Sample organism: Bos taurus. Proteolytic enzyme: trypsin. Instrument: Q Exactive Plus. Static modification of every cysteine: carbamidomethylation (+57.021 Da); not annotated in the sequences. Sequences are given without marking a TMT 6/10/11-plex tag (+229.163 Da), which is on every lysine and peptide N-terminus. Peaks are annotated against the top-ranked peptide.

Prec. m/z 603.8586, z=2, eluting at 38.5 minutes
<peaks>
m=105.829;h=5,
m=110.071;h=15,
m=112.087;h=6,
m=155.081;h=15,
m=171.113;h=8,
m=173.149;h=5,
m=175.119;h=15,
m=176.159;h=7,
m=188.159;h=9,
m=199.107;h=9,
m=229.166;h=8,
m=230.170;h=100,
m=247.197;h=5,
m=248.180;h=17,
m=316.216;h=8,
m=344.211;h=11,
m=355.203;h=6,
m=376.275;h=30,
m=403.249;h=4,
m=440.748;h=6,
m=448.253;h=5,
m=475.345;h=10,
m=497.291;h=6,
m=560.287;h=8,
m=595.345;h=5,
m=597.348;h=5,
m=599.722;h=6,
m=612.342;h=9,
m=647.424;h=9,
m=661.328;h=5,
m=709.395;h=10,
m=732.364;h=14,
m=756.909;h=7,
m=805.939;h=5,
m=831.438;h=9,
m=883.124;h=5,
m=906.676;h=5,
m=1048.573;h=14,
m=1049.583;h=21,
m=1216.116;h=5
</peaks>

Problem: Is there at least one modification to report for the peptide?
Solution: Modifications to report: none.

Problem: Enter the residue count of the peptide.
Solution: The peptide has 7 residues.

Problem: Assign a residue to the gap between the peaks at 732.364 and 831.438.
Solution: The observed gap, 99.074, agrees with the residue mass of valine (V), 99.068.

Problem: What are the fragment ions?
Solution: y_1 376.275 | y_2 475.345 | y_4 647.424 | b_1 344.211 | b_3 560.287 | b_4 661.328 | b_5 732.364 | b_6 831.438 | a_1 316.216 | a_2 403.249 | precursor-NH3++ 595.345 | intact tag 230.170

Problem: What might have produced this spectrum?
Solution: NSETAVK (very likely, 95%)

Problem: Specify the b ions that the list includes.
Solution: b1, b3, b4, b5 and b6.

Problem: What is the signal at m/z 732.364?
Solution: The signal at m/z 732.364 corresponds to b_5, namely the first 5 residues (NSETA), charge 1+.

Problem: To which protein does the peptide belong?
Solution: Complement component 5 (C5, A0A0F6QMJ3), residues 302 to 308.

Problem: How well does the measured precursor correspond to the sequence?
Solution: Calculated m/z: 603.8583; error: +0.4 ppm.